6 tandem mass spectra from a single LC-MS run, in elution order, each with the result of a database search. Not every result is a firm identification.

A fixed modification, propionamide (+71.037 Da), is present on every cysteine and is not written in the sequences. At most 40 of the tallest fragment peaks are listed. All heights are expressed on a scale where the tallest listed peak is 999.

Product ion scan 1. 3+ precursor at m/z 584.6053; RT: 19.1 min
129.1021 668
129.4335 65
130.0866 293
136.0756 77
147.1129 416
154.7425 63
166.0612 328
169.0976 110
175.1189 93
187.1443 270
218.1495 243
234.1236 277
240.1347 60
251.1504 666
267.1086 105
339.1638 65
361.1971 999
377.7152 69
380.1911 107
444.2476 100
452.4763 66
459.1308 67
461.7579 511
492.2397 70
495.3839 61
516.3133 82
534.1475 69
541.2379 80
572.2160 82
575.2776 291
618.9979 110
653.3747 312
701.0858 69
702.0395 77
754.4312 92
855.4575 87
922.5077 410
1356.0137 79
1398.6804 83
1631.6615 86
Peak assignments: no ion series assigned
Sequence: unknown

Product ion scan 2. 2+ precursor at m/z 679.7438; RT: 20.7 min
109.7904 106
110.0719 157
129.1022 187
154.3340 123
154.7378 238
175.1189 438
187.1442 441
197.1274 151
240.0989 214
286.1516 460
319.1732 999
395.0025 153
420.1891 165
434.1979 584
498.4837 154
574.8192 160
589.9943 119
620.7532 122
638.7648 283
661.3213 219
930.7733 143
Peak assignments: no ion series assigned
Sequence: unassigned

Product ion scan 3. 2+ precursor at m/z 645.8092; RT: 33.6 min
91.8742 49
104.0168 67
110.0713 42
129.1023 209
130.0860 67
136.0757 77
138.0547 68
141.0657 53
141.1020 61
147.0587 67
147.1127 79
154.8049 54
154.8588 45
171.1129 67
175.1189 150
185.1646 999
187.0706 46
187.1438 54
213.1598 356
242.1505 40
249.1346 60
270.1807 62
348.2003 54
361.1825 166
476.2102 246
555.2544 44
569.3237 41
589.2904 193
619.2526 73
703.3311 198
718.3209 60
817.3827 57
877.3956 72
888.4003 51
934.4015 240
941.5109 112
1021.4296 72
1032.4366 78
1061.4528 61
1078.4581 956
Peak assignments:
  171.1129 int LG
  175.1189 y1
  185.1646 a2
  213.1598 b2
  270.1807 b3
  718.3209 y6
  934.4015 y8
  1021.4296 y9
  1078.4581 y10
Sequence: VLGSDTNCSAPR [0.80]; else other [0.20]

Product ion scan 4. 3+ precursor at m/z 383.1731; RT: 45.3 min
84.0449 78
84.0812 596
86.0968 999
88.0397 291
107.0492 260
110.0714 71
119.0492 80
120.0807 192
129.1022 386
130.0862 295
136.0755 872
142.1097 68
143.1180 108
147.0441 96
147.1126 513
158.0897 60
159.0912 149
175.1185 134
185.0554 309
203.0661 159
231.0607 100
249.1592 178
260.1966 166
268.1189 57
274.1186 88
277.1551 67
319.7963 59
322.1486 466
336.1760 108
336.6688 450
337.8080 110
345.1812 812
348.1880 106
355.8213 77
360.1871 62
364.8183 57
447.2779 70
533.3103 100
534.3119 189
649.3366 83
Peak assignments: no ion series assigned
Sequence: not identified

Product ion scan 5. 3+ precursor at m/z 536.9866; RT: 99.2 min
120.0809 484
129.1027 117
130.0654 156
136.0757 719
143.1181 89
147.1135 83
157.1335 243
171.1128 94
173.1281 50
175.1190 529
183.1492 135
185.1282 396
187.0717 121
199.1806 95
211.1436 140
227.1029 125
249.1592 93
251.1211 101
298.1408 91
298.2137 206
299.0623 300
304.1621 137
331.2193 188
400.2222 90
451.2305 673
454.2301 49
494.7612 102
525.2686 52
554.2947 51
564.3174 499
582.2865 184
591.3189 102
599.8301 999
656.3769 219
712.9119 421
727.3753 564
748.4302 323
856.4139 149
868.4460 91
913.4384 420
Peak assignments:
  157.1335 a2
  175.1190 y1
  185.1282 b2
  298.2137 b3
  331.2193 y2
  494.7612 y8^2+
  591.3189 y10-NH3^2+
  599.8301 y10^2+
  656.3769 y11^2+
  712.9119 y12^2+
  748.4302 y13^2+
Sequence: IALLPLLQAETDRR [0.98]
Mods: none | Elemental formula: C71H125N21O21 | Error: +1.3 ppm | Residues whose order the peaks leave open: P5-L6, L7-D12
Probable second peptide in the scan: LGGPEAGLGEYLFER, 3+, precursor 536.61. Ions: b2 171.1128, y2 304.1621, y3 451.2305, b5 454.2301, b6 525.2686, y4 564.3174, b7 582.2865, y5 727.3753, y6 856.4139, y7 913.4384

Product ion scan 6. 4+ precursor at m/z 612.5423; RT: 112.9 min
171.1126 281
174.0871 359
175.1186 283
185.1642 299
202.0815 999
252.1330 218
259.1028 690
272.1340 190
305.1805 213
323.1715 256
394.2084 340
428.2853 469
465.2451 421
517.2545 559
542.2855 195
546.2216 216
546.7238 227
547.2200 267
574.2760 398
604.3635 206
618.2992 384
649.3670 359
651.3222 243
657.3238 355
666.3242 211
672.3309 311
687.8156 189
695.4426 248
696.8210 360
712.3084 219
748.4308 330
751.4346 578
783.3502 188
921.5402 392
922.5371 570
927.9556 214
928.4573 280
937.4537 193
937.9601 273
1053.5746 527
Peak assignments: no ion series assigned
Sequence: no reliable match

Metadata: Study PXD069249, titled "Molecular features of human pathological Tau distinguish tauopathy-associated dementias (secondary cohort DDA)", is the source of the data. The sample material stems from Homo sapiens. Pathological Tau was isolated from post-mortem brain tissue of people with different tauopathies to find disease-specific molecular features. This subset compares progressive supranuclear palsy, corticobasal degeneration and Pick's disease in one brain region (Brodmann area 39). enzyme=trypsin. Setup: Q Exactive HF, HCD.